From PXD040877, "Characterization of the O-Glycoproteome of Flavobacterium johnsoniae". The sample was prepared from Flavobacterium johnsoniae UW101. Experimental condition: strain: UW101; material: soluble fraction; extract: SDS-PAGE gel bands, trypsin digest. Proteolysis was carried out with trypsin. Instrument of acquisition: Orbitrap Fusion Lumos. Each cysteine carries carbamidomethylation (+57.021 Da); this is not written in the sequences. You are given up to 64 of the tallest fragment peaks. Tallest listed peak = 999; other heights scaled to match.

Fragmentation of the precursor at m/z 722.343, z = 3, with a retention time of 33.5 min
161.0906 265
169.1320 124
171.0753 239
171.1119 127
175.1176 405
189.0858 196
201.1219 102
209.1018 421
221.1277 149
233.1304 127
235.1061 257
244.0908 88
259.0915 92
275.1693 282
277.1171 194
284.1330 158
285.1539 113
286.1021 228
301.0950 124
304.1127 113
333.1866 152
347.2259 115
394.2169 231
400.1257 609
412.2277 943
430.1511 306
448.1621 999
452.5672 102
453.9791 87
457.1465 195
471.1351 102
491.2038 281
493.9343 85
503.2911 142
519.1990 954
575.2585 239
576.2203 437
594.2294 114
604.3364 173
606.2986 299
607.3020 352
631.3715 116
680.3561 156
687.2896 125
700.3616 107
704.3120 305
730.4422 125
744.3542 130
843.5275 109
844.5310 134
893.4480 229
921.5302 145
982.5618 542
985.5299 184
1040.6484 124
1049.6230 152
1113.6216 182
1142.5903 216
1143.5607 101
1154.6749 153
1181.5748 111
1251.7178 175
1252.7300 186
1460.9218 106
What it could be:
#1 STDFEEDDIKKLYSM[Oxidation]SLK	good
PTMs: oxidation on M15
Elemental formula: C94H149N21O35S
Theoretical neutral mass: 2164.0246 Da
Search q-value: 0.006
From protein: Glutamine--tRNA ligase (Fjoh_1012, A5FL79)
Protein positions: 633-650
Organism: Flavobacterium johnsoniae
Order not fixed by the main ion series: S1-T2, F4-I9, K11-L12, Y13-M15, S16-K18
Fragment ions: y3 +SLK = 347.2259; y6 +YSM[Oxidation] = 744.3542; y8 +KL = 985.5299; y9 +K = 1113.6216; b2 +ST = 189.0858; b3 +D = 304.1127; y6-CH4SO = 680.3561; y8-CH4SO = 921.5302; y9-CH4SO = 1049.6230; b2-H2O = 171.0753; b3-H2O = 286.1021; a2 = 161.0906